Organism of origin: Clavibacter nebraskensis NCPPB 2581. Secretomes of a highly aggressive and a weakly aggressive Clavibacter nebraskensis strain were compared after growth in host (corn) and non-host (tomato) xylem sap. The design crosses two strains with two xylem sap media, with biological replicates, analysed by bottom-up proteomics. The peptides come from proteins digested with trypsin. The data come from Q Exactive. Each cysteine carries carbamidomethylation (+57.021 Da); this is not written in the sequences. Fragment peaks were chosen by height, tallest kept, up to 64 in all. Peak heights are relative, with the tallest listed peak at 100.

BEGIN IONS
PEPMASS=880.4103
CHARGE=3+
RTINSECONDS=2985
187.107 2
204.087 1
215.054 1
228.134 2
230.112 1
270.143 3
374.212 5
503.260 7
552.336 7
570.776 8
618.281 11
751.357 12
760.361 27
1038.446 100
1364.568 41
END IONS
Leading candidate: LNASSTDIATTTVYYYDAADEGAAR
Certainty: very likely
Could also be: n/a
Calculated mass: 2638.2035 Da; Bonds covered: 7 of 24; From protein: LytR/CpsA/Psr regulator C-terminal domain-containing protein (CMN_02432, A0AAI8ZK11); Observed mass: 2638.209 Da; Stretches of unproven order: L1-N2, A3-V13, Y16-D17, G22-R25
Peak labels: 374.212 [y4+] | 503.260 [y5+] | 618.281 [y6+] | 760.361 [y8+] | 1038.446 [y10+] | 1364.568 [y12+] | 228.134 [b2+]